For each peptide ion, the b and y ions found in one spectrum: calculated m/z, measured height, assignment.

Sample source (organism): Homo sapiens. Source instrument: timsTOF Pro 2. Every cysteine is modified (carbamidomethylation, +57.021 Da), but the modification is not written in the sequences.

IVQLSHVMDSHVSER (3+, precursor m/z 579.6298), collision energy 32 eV
213.160  0.547 (b2); 341.218  0.337 (b3); 357.680  1.000 (y6^2+); 391.194  0.168 (y3); 490.262  0.417 (y4)
530.248  0.334 (y9^2+); 598.777  0.464 (y10^2+); 624.314  0.514 (b11^2+); 627.321  0.304 (y5); 642.294  0.520 (y11^2+)
678.393  0.389 (b6); 698.836  0.671 (y12^2+); 714.353  0.348 (y6); 762.865  0.365 (y13^2+); 812.399  0.373 (y14^2+)
829.380  0.500 (y7); 960.420  0.177 (y8); 1023.529  0.177 (b9); 1059.489  0.340 (y9); 1110.561  0.321 (b10)
1196.548  0.296 (y10)

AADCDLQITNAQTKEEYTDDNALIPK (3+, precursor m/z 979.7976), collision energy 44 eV
244.166  0.551 (y2); 418.139  0.757 (b4); 533.166  0.789 (b5); 646.250  0.308 (b6); 655.414  0.303 (y6)
704.336  0.665 (y12^2+); 770.441  0.454 (y7); 774.309  0.751 (b7); 882.936  0.584 (y15^2+); 885.468  0.741 (y8)
887.393  0.681 (b8); 975.476  0.729 (y17^2+); 986.515  0.584 (y9); 988.440  0.406 (b9); 1026.000  0.757 (y18^2+)
1082.542  1.000 (y19^2+); 1146.571  0.551 (y20^2+); 1203.113  0.697 (y21^2+); 1260.627  0.459 (y22^2+); 1278.621  0.406 (y11)
1347.614  0.303 (b24^2+); 1398.156  0.778 (y24^2+)

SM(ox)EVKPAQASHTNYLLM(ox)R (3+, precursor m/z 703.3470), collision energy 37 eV
463.186  0.812 (b4); 548.323  0.370 (y4); 591.782  0.745 (b11^2+); 759.371  0.572 (b7); 759.380  0.591 (y13^2+)
872.962  0.582 (y15^2+); 926.476  1.000 (y7); 1045.498  0.745 (b10); 1063.535  0.163 (y8)

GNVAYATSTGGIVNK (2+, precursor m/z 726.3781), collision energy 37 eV
261.156  0.878 (y2); 271.140  0.919 (b3); 342.177  0.683 (b4); 473.308  0.669 (y4); 505.241  0.406 (b5)
530.330  0.209 (y5); 576.278  1.000 (b6); 587.351  0.986 (y6); 677.325  0.709 (b7); 688.399  0.817 (y7)
764.357  0.723 (b8); 775.431  0.852 (y8); 876.479  0.169 (y9); 922.427  0.764 (b10); 947.516  0.804 (y10)
979.448  0.095 (b11); 1110.579  0.541 (y11); 1181.616  0.068 (y12)